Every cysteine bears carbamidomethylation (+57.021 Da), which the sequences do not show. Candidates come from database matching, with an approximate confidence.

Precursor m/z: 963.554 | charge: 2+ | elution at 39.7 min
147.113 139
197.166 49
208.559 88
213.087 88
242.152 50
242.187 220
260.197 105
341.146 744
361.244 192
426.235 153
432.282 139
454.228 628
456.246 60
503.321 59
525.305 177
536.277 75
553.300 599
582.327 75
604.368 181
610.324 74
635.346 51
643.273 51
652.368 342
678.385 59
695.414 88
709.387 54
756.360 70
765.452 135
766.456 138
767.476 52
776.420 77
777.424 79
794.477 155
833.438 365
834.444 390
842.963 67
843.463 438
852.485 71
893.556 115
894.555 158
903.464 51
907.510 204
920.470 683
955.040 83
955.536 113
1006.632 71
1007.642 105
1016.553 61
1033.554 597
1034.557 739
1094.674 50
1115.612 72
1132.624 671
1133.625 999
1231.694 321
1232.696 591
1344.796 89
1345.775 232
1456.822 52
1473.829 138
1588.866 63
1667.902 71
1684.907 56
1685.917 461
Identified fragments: 147.11 -> y1 | 242.19 -> b2 | 260.20 -> y2 | 341.15 -> internal PDQ | 361.24 -> y3 | 432.28 -> y4 | 454.23 -> internal PDQL | 456.25 -> internal DQLV | 503.32 -> y5 | 553.30 -> internal PDQLV | 582.33 -> b5 | 604.37 -> y6 | 652.37 -> internal PDQLVV | 678.39 -> b6-NH3 | 695.41 -> b6 | 776.42 -> y8 | 794.48 -> b7 | 833.44 -> y9 | 834.44 -> y17-NH3^2 | 842.96 -> y17^2 | 893.56 -> b8 | 920.47 -> y10 | 955.04 -> parent-NH3^2 | 955.54 -> parent-NH3^2 isotope | 1006.63 -> b9 | 1033.55 -> y11 | 1034.56 -> y11 isotope | 1132.62 -> y12 | 1231.69 -> y13 | 1667.90 -> y17-NH3 | 1684.91 -> y17
Top candidate: LKPDQLVVLSGGDTAATIK - 99%
Modified residues: none | Molecular formula: C85H148N22O28 | Share of listed intensity explained: 61%

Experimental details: Organism: Burkholderia sp. H5.7(2011). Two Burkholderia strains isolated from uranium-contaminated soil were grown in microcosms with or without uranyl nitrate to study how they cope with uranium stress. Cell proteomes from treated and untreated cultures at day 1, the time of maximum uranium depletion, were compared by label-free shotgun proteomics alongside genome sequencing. Conditions of this sample: strain: SRS-46; genome: SAMN08567954; material: cells; treatment: untreated (no uranium); dose: 0 µM uranium; time: 1 day; medium: 4 M medium with 0.04% yeast extract. Digestion was done with trypsin. Run on Q Exactive.